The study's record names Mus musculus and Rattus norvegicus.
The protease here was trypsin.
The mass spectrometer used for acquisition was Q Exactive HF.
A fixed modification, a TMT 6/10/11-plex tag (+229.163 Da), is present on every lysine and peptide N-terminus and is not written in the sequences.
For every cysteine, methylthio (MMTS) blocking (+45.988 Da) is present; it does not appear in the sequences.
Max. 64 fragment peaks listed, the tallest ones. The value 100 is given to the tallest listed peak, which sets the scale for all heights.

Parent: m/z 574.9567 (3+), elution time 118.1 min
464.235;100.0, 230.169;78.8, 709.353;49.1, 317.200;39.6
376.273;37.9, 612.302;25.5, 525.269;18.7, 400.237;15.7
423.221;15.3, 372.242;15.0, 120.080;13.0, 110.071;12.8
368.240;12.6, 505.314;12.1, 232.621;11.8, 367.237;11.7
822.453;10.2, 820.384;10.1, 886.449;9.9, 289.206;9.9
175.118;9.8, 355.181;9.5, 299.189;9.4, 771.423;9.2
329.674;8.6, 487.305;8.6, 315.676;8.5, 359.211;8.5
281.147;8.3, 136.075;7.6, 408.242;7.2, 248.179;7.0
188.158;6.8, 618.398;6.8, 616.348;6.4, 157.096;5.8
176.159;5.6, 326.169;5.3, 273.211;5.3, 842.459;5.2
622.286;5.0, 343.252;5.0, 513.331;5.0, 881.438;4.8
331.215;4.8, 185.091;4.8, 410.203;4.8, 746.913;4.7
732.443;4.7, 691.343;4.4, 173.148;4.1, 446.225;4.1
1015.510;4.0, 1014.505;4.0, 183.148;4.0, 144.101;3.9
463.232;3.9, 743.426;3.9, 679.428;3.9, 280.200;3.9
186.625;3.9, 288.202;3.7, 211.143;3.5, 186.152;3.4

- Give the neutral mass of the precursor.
  The expression (m/z − 1.00728) × 3 evaluates to 1721.848 Da.

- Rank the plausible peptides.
  1. SM[+15.9949]PPLDQPSCK: high, 99%

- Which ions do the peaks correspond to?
  y1 (376.27) | y2 (525.27) | y3 (612.30) | y4 (709.35) | y4^2+ (355.18) | b1 (317.20) | b2 (464.24) | b5 (771.42) | b6 (886.45) | b7 (1014.51) | y4-H2O (691.34) | y5-NH3 (820.38) | y5-H2O^2+ (410.20) | b2-CH4SO (400.24) | b2-H2O (446.23) | b6-CH4SO (822.45) | a1 (289.21) | a5 (743.43) | internal PS-CO (157.10) | internal PL-CO (183.15) | internal PS (185.09) | internal PL (211.14) | internal PLD (326.17) | internal PPLD (423.22) | tag ion (230.17) | b7 isotope (1015.51)

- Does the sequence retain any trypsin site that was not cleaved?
  It has none.

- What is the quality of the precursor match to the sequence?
  The calculated m/z comes out at 574.9592, for an error of -4.3 ppm.